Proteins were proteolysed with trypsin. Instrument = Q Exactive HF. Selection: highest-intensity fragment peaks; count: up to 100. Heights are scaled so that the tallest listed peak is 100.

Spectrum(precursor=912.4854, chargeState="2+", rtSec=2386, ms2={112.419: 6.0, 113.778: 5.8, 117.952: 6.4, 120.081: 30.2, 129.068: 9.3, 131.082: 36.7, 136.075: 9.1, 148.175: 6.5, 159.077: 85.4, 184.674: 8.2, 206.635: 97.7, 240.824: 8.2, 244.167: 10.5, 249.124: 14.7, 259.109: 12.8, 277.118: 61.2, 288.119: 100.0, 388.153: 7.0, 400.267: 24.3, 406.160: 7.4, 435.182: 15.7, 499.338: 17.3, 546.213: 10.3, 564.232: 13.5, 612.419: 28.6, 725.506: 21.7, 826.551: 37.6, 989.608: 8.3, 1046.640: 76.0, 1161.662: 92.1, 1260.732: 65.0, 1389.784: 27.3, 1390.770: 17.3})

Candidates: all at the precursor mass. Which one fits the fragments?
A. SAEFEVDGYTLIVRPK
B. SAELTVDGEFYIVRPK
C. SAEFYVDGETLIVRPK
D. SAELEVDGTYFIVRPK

Selected: A, SAEFEVDGYTLIVRPK. Count the b and y ions that match: 15 for A, 6 for B, 10 for C and 6 for D.

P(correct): 99%
Fragment assignments:
244.17  y2
400.27  y3
499.34  y4
612.42  y5
725.51  y6
826.55  y7
989.61  y8
1046.64  y9
1161.66  y10
1260.73  y11
1389.78  y12
159.08  b2
288.12  b3
435.18  b4
564.23  b5
546.21  b5-18
131.08  a2
249.12  int. EF-28
259.11  int. EF-18
277.12  int. EF
388.15  int. EFE-18
406.16  int. EFE
120.08  immonium F
136.08  immonium Y